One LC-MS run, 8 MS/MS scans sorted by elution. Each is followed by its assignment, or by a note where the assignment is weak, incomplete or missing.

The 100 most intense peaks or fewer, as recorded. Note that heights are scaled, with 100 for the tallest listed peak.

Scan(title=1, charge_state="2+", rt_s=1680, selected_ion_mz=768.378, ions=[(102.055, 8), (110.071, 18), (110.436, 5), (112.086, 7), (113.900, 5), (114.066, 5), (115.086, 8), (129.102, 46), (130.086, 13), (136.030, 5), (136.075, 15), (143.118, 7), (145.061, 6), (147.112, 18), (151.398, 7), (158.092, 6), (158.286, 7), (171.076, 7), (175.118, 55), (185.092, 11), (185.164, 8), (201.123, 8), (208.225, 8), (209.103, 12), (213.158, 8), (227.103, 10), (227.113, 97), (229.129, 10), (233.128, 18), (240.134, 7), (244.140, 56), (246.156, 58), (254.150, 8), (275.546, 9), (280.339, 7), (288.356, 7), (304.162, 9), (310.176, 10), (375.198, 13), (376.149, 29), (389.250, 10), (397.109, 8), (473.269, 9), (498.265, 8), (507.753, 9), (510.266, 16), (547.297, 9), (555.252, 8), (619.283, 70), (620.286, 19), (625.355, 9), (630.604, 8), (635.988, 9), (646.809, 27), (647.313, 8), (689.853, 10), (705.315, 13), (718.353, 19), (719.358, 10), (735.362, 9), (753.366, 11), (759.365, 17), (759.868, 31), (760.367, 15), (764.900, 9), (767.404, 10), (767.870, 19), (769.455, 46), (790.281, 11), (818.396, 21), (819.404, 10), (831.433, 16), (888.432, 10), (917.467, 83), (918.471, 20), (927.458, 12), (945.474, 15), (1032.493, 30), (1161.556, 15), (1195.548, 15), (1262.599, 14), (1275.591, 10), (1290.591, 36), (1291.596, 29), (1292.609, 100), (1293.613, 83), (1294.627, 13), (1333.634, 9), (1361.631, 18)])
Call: SRPYDVLNSEEAR 99%
Modified residues: none
Calculated mass: 1534.7376 Da
Share of listed intensity explained: 68%
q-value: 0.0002
Labelled peaks: 102.055 [immonium E]; 112.086 [immonium R-NH3]; 136.075 [immonium Y]; 158.092 [y1-NH3+]; 175.118 [y1+]; 185.164 [int(VL-CO)]; 213.158 [int(VL)]; 227.113 [b2-NH3+]; 229.129 [y2-NH3+]; 244.140 [b2+]; 246.156 [y2+]; 375.198 [y3+]; 376.149 [int(PYD)]; 507.753 [b9-H2O++]; 619.283 [b5+]; 620.286 [b5+ isotope]; 646.809 [y11++]; 647.313 [y11++ isotope]; 705.315 [y6+]; 718.353 [b6+]; 719.358 [b6+ isotope]; 759.365 [precursor-H2O++]; 759.868 [precursor-NH3++]; 760.367 [precursor-NH3++ isotope]; 818.396 [y7+]; 819.404 [y7+ isotope]; 831.433 [b7+]; 917.467 [y8+]; 918.471 [y8+ isotope]; 927.458 [b8-H2O+]; 945.474 [b8+]; 1161.556 [b10+]; 1195.548 [y10+]; 1262.599 [a11+]; 1275.591 [y11-NH3+]; 1290.591 [b11+]; 1291.596 [b11+ isotope]; 1292.609 [y11+]; 1293.613 [y11+ isotope]; 1294.627 [y11+ 2nd isotope]; 1333.634 [a12+]; 1361.631 [b12+]

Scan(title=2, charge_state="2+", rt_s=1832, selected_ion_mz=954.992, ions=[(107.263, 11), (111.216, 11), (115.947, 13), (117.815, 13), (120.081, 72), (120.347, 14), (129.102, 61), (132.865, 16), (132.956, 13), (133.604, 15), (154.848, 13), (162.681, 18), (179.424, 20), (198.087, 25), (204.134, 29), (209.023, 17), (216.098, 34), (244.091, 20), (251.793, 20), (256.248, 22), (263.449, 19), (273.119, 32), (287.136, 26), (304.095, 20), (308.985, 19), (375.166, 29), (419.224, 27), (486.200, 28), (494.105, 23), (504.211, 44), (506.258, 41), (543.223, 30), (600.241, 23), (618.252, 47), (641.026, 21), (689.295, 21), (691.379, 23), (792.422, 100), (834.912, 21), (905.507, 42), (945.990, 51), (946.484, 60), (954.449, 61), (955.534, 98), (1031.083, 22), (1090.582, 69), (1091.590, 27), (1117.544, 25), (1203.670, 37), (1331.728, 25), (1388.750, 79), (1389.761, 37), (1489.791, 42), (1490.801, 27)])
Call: QSGFTGGAINAITK[+57.0215]SGTNK 75%
Labelled peaks: 120.081 [immonium F]; 129.102 [y1-H2O+]; 198.087 [b2-H2O+]; 216.098 [b2+]; 273.119 [b3+]; 287.136 [int(TGGA)]; 419.224 [y4+]; 504.211 [b5-NH3+]; 506.258 [y5+]; 618.252 [b7-NH3+]; 689.295 [b8-NH3+]; 691.379 [y6+]; 792.422 [y7+]; 905.507 [y8+]; 945.990 [precursor-H2O++]; 946.484 [precursor-H2O++ isotope]; 1090.582 [y10+]; 1091.590 [y10+ isotope]; 1203.670 [y11+]; 1331.728 [y13+]; 1388.750 [y14+]; 1389.761 [y14+ isotope]; 1489.791 [y15+]; 1490.801 [y15+ isotope]

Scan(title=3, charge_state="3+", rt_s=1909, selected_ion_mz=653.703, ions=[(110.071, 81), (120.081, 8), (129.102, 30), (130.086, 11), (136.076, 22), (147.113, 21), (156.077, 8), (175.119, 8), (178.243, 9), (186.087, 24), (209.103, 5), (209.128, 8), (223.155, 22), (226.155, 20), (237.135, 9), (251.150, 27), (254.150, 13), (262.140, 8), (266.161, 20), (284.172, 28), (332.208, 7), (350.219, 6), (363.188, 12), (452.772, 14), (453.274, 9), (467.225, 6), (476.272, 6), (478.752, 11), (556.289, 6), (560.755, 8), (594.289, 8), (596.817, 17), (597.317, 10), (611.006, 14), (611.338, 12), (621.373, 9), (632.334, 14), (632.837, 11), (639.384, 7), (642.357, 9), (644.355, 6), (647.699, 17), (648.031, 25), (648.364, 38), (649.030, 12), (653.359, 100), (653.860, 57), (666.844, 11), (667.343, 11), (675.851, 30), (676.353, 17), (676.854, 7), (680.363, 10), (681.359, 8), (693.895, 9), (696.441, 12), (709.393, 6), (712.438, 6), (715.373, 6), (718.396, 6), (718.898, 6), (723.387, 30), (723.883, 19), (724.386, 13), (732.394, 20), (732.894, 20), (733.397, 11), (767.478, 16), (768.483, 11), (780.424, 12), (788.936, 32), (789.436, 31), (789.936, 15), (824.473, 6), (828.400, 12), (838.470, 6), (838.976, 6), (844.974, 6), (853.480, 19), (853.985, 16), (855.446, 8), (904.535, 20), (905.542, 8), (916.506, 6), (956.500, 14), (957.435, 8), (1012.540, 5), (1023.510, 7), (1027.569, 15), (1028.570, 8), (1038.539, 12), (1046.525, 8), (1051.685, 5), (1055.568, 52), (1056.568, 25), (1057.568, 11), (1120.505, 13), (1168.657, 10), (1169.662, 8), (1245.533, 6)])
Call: [+26.0157]-QVYRPGQTVHASLLVHK 85%
Modified residues: an acetaldehyde adduct on the N-terminus
Calculated mass: 1958.0850 Da
Share of listed intensity explained: 67%
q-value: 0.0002
Labelled peaks: 110.071 [immonium H]; 129.102 [y1-H2O+]; 130.086 [y1-NH3+]; 136.076 [immonium Y]; 147.113 [y1+]; 186.087 [int(GQ)]; 209.103 [int(HA)]; 226.155 [a2+]; 237.135 [int(VH)]; 254.150 [b2+]; 266.161 [y2-H2O+]; 284.172 [y2+]; 350.219 [int(LVH)]; 452.772 [y8++]; 453.274 [y8++ isotope]; 478.752 [b8++]; 556.289 [b4-NH3+]; 596.817 [b10++]; 597.317 [b10++ isotope]; 632.334 [b11++]; 632.837 [b11++ isotope]; 647.699 [precursor-H2O+++]; 648.031 [precursor-NH3+++]; 648.364 [precursor-NH3+++ isotope]; 666.844 [b12-H2O++]; 667.343 [b12-NH3++]; 675.851 [b12++]; 676.353 [b12++ isotope]; 676.854 [b12++ 2nd isotope]; 693.895 [y13++]; 696.441 [y6+]; 723.387 [b13-H2O++]; 723.883 [b13-H2O++ isotope]; 724.386 [b13-H2O++ 2nd isotope]; 732.394 [b13++]; 732.894 [b13++ isotope]; 733.397 [b13++ 2nd isotope]; 767.478 [y7+]; 768.483 [y7+ isotope]; 780.424 [b14-NH3++]; 788.936 [b14++]; 789.436 [b14++ isotope]; 789.936 [b14++ 2nd isotope]; 838.470 [b15++]; 838.976 [b15++ isotope]; 844.974 [y15-NH3++]; 853.480 [y15++]; 853.985 [y15++ isotope]; 855.446 [b7+]; 904.535 [y8+]; 905.542 [y8+ isotope]; 956.500 [b8+]; 1027.569 [a9+]; 1028.570 [a9+ isotope]; 1038.539 [b9-NH3+]; 1055.568 [b9+]; 1056.568 [b9+ isotope]; 1057.568 [b9+ 2nd isotope]

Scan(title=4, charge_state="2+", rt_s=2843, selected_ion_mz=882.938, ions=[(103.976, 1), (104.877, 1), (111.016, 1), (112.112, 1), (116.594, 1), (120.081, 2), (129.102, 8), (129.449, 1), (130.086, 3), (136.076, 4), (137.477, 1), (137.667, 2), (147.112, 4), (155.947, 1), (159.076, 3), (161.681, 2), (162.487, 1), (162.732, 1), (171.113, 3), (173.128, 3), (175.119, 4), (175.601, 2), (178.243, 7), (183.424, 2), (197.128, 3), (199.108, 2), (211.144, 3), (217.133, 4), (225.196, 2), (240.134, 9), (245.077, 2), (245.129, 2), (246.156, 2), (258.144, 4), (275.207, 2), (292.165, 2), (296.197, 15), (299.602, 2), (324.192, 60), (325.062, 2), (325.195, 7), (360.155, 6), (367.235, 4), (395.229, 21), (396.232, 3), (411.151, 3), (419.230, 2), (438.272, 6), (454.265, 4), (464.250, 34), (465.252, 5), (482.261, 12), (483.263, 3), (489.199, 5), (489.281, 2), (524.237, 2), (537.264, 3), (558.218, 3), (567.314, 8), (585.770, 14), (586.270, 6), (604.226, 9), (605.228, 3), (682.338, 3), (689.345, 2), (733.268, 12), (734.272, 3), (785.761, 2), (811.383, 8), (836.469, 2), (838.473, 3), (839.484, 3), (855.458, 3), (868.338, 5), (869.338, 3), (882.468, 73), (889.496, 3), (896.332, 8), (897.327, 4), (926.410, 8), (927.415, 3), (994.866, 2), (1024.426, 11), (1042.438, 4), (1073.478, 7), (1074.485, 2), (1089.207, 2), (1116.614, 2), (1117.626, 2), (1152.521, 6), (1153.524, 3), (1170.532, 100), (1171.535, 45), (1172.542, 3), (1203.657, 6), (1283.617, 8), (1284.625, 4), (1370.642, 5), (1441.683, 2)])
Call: [-18.0106]-ELVASIPFDEDEYKK 75%
Labelled peaks: 120.081 [immonium F]; 129.102 [y1-H2O+]; 130.086 [y1-NH3+]; 136.076 [immonium Y]; 147.112 [y1+]; 159.076 [int(AS)]; 171.113 [int(VA)]; 197.128 [a2+]; 211.144 [int(IP)]; 217.133 [int(PF-CO)]; 240.134 [int(VAS-H2O)]; 245.077 [int(DE)]; 245.129 [int(PF)]; 258.144 [int(VAS)]; 275.207 [y2+]; 292.165 [int(YK)]; 296.197 [a3+]; 324.192 [b3+]; 325.195 [b3+ isotope]; 360.155 [int(PFD)]; 367.235 [a4+]; 395.229 [b4+]; 396.232 [b4+ isotope]; 438.272 [y3+]; 454.265 [a5+]; 464.250 [b5-H2O+]; 465.252 [b5-H2O+ isotope]; 482.261 [b5+]; 483.263 [b5+ isotope]; 489.199 [int(PFDE)]; 567.314 [y4+]; 585.770 [y9++]; 586.270 [y9++ isotope]; 604.226 [int(PFDED)]; 605.228 [int(PFDED) isotope]; 682.338 [y5+]; 733.268 [int(PFDEDE)]; 734.272 [int(PFDEDE) isotope]; 811.383 [y6+]; 926.410 [y7+]; 927.415 [y7+ isotope]; 1073.478 [y8+]; 1074.485 [y8+ isotope]; 1152.521 [y9-H2O+]; 1153.524 [y9-H2O+ isotope]; 1170.532 [y9+]; 1171.535 [y9+ isotope]; 1172.542 [y9+ 2nd isotope]; 1283.617 [y10+]; 1284.625 [y10+ isotope]; 1370.642 [y11+]; 1441.683 [y12+]

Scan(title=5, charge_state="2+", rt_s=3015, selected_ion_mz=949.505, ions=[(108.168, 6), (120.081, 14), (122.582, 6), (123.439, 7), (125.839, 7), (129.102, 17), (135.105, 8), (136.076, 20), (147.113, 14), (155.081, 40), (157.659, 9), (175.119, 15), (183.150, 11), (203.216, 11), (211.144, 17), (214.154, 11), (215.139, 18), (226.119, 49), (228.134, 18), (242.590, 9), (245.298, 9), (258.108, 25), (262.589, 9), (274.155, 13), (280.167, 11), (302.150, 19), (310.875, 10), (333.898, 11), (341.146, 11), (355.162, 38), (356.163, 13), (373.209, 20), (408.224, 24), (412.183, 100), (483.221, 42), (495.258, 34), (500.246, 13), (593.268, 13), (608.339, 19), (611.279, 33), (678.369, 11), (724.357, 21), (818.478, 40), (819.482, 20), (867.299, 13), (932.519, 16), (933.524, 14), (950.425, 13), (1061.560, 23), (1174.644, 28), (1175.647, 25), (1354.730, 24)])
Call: [+26.0157]-AGAEGAQIIENPILSNFK 90%
Modified residues: an acetaldehyde adduct on the N-terminus
Calculated mass: 1896.9945 Da
Share of listed intensity explained: 69%
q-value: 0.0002
Labelled peaks: 120.081 [immonium F]; 129.102 [y1-H2O+]; 147.113 [y1+]; 155.081 [b2+]; 183.150 [int(PI-CO)]; 211.144 [int(PI)]; 226.119 [b3+]; 258.108 [int(GAE)]; 341.146 [int(ENP)]; 355.162 [b4+]; 356.163 [b4+ isotope]; 408.224 [y3+]; 412.183 [b5+]; 483.221 [b6+]; 495.258 [y4+]; 593.268 [b7-H2O+]; 608.339 [y5+]; 611.279 [b7+]; 724.357 [b8+]; 818.478 [y7+]; 819.482 [y7+ isotope]; 932.519 [y8+]; 933.524 [y8+ isotope]; 1061.560 [y9+]; 1174.644 [y10+]; 1175.647 [y10+ isotope]

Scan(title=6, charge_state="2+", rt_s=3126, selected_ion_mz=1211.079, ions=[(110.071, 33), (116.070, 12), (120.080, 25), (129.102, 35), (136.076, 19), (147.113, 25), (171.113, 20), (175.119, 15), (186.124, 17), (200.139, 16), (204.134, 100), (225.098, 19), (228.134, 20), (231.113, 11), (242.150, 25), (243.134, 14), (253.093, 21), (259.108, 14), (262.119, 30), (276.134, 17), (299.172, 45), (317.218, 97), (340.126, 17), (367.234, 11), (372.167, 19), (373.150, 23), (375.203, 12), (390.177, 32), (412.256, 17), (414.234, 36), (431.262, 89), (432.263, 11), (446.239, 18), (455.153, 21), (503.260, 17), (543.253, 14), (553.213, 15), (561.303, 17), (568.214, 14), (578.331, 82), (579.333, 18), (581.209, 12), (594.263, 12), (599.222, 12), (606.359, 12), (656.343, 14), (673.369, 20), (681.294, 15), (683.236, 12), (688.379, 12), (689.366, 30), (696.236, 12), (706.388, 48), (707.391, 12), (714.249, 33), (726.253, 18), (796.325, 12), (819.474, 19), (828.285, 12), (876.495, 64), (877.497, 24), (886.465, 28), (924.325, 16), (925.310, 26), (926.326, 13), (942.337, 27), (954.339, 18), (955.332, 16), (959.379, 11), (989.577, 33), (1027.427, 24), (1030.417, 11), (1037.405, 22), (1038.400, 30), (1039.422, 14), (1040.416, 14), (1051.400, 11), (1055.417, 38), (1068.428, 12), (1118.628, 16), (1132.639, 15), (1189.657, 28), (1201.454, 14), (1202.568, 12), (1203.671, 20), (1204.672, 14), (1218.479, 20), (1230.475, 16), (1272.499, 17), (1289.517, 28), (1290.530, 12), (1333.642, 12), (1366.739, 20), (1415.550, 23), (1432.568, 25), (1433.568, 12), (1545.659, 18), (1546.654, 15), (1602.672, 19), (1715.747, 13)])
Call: GWDSHDNNLYVELGLQFNLGK selected as M+2 75% / GWDSHDN[+0.9840]NLYVELGLQFNLGK selected as M+1 5% / GWDSHDNN[+0.9840]LYVELGLQFNLGK selected as M+1 5%
Labelled peaks under the best match: 110.071 [immonium H]; 120.080 [immonium F]; 129.102 [y1-H2O+]; 136.076 [immonium Y]; 147.113 [y1+]; 186.124 [y2-H2O+]; 204.134 [y2+]; 299.172 [int(GLQ)]; 317.218 [y3+]; 340.126 [int(DSH)]; 375.203 [int(FNL)]; 390.177 [int(QFN)]; 412.256 [int(LGLQ)]; 414.234 [y4-NH3+]; 431.262 [y4+]; 432.263 [y4+ isotope]; 446.239 [int(GLQF)]; 455.153 [int(DSHD)]; 503.260 [int(LQFN)]; 561.303 [y5-NH3+]; 578.331 [y5+]; 579.333 [y5+ isotope]; 689.366 [y6-NH3+]; 706.388 [y6+]; 707.391 [y6+ isotope]; 819.474 [y7+]; 876.495 [y8+]; 877.497 [y8+ isotope]; 989.577 [y9+]; 1039.422 [b9+]; 1040.416 [b9+ isotope]; 1118.628 [y10+]

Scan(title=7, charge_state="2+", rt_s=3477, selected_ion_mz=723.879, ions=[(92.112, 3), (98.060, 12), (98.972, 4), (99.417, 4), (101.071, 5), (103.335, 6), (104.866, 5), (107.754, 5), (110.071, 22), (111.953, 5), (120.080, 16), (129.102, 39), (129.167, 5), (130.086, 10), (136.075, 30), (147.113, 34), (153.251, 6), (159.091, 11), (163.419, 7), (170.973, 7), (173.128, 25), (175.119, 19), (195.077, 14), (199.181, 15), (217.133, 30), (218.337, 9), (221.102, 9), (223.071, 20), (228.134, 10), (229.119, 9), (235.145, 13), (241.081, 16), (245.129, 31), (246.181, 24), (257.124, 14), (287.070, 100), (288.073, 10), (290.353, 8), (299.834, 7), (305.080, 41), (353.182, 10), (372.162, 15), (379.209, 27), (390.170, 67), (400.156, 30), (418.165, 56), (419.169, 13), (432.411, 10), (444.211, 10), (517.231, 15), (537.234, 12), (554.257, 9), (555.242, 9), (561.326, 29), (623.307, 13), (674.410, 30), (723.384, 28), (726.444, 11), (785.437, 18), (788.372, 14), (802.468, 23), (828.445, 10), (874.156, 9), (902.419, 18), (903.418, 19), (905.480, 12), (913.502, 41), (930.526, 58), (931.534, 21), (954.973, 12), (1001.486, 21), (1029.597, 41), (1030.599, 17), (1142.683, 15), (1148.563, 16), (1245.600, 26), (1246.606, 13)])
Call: [+42.0106]-M[+15.9949]DLVQQLSDIVK 70%
Labelled peaks: 101.071 [immonium Q]; 129.102 [y1-H2O+]; 130.086 [y1-NH3+]; 147.113 [y1+]; 228.134 [int(VQ)]; 229.119 [int(DL)]; 241.081 [b2-CH4SO+]; 246.181 [y2+]; 257.124 [int(QQ)]; 287.070 [b2-H2O+]; 288.073 [b2-H2O+ isotope]; 305.080 [b2+]; 390.170 [a3+]; 400.156 [b3-H2O+]; 418.165 [b3+]; 419.169 [b3+ isotope]; 444.211 [int(QLSD)]; 517.231 [b4+]; 561.326 [y5+]; 674.410 [y6+]; 785.437 [y7-NH3+]; 802.468 [y7+]; 913.502 [y8-NH3+]; 930.526 [y8+]; 931.534 [y8+ isotope]; 1029.597 [y9+]; 1030.599 [y9+ isotope]; 1142.683 [y10+]

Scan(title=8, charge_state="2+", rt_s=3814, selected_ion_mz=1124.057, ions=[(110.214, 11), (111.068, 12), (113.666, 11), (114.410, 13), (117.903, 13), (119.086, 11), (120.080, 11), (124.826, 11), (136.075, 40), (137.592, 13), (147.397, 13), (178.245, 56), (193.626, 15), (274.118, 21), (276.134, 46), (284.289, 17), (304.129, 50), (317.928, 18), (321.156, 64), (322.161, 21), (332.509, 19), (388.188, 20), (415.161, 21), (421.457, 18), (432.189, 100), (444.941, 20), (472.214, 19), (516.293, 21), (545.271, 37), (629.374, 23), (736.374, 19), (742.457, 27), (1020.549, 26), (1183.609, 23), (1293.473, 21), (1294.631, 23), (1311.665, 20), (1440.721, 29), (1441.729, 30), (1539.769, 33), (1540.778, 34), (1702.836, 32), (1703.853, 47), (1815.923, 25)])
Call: [+26.0157]-NYQLYVEQYYDLLNLNR 85%
Modified residues: an acetaldehyde adduct on the N-terminus
Calculated mass: 2246.1008 Da
Share of listed intensity explained: 60%
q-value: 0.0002
Labelled peaks: 136.075 [immonium Y]; 276.134 [a2+]; 304.129 [b2+]; 415.161 [b3-NH3+]; 432.189 [b3+]; 516.293 [y4+]; 545.271 [b4+]; 629.374 [y5+]; 742.457 [y6+]; 1020.549 [y8+]; 1183.609 [y9+]; 1294.631 [y10-NH3+]; 1311.665 [y10+]; 1440.721 [y11+]; 1441.729 [y11+ isotope]; 1539.769 [y12+]; 1540.778 [y12+ isotope]; 1702.836 [y13+]; 1703.853 [y13+ isotope]; 1815.923 [y14+]

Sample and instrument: In terms of species, the sample is from Prevotella intermedia ATCC 25611 = DSM 20706. Anaerobic culture 24 h; membrane, vesicle and culture fluid fractions; partial TFMS deglycosylation; SDS-PAGE into 12 gel segments, in-gel trypsin digestion; nanoLC-MS/MS on Orbitrap Fusion Lumos with FAIMS (-25/-45 V), HCD and targeted CID. Experimental condition: strain: ATCC 25611; medium: brain-heart infusion and tryptic soy broth with hemin, vitamin K and cysteine; time: 24 h growth. The protein sample was treated with trypsin for digestion. Spectra from Orbitrap Fusion Lumos.